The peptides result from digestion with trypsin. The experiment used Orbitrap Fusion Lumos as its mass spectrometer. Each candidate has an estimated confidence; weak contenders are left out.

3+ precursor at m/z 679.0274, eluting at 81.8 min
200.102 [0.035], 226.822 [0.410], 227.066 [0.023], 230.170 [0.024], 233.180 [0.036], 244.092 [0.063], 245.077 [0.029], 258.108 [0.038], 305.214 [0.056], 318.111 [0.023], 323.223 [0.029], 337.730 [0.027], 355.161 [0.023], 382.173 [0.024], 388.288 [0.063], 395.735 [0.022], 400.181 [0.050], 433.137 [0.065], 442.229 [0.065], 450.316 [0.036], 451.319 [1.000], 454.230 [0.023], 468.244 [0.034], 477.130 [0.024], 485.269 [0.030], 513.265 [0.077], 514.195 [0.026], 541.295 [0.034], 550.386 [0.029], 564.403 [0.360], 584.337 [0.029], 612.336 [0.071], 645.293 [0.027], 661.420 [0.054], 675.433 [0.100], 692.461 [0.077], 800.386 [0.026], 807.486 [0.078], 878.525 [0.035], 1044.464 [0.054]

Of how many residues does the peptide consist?
17 residues.

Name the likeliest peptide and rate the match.
AAGAELVGMEDLADQIK[TMTpro] - 0.99

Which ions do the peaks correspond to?
451.32 -> y1 | 564.40 -> y2 | 675.43 -> y3-NH3 | 807.49 -> y4 | 513.27 -> b6 | 692.46 -> y3 | 612.34 -> b7 | 433.14 -> internal-GMED | 244.09 -> internal-DQ | 305.21 -> tag ion | 1044.46 -> b11 | 400.18 -> b5 | 258.11 -> internal-GAE | 200.10 -> b3 | 878.53 -> y5 | 485.27 -> a6 | 584.34 -> a7 | 245.08 -> internal-ED | 382.17 -> b5-H2O | 227.07 -> internal-ED-H2O | 318.11 -> internal-GME | 395.74 -> y4-NH3^2

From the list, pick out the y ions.
y1, y2, y3, y4 and y5.